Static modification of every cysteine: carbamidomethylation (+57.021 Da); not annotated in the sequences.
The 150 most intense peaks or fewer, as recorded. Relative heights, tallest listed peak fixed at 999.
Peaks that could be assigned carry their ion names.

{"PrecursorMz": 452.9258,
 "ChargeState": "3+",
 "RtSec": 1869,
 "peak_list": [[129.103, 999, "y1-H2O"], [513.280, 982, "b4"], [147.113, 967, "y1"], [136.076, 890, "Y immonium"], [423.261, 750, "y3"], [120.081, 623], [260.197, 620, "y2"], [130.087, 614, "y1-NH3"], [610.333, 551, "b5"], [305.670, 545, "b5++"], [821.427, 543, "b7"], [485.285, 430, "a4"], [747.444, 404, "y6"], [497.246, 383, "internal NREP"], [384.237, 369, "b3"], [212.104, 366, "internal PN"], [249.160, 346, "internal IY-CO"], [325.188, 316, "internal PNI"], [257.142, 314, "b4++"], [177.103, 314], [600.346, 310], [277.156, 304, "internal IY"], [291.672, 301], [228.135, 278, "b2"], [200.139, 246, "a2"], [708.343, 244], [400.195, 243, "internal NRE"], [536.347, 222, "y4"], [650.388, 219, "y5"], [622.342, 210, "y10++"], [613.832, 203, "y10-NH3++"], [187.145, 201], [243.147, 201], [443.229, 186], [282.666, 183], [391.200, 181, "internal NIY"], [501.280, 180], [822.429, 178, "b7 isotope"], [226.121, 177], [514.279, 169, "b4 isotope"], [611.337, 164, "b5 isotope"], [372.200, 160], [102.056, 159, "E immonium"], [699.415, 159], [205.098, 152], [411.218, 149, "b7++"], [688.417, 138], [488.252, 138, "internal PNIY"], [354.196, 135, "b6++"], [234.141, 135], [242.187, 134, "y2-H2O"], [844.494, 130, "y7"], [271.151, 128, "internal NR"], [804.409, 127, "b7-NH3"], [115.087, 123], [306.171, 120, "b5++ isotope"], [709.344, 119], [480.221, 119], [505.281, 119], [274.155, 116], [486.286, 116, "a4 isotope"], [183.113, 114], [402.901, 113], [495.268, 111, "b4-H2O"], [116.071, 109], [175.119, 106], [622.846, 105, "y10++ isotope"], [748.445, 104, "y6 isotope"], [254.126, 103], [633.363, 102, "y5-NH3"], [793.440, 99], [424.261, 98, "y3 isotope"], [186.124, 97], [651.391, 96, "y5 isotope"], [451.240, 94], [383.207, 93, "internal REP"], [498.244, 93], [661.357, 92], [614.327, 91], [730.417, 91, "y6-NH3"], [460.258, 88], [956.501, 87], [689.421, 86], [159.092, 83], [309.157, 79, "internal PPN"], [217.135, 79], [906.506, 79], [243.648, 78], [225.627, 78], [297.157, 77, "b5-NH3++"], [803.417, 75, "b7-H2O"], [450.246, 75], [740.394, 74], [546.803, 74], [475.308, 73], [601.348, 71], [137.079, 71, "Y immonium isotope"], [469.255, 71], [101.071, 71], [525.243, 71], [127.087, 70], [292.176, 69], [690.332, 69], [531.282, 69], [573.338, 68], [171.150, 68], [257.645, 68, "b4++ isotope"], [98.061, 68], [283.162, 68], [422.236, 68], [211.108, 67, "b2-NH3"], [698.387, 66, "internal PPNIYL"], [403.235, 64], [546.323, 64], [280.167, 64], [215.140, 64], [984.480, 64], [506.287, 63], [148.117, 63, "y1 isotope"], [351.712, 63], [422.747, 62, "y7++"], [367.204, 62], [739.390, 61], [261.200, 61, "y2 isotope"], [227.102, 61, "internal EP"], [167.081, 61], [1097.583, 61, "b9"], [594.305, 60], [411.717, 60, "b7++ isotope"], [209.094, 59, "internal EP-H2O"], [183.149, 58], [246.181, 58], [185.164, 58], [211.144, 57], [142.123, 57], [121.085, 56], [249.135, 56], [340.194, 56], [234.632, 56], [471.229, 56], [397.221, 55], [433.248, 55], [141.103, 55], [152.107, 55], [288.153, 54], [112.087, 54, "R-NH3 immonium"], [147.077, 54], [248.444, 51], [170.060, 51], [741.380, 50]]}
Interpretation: LNREPPNIYLK
Probability: 99%
Could also be: n/a
Formula: C62H101N17O17; Theoretical neutral mass: 1355.7561 Da; Intensity explained: 64%; Backbone bonds with an ion: 10 of 10; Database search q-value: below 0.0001; Protein's organism: Gibberella zeae

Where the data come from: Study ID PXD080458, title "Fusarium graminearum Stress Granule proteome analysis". Organism: Fusarium graminearum. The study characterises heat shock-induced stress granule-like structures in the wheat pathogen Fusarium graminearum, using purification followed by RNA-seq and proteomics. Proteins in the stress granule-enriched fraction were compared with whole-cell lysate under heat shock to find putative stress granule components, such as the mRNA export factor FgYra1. Sample conditions: extract: stress granule-enriched fraction. Cleaved with trypsin. The peptides were measured on Q Exactive.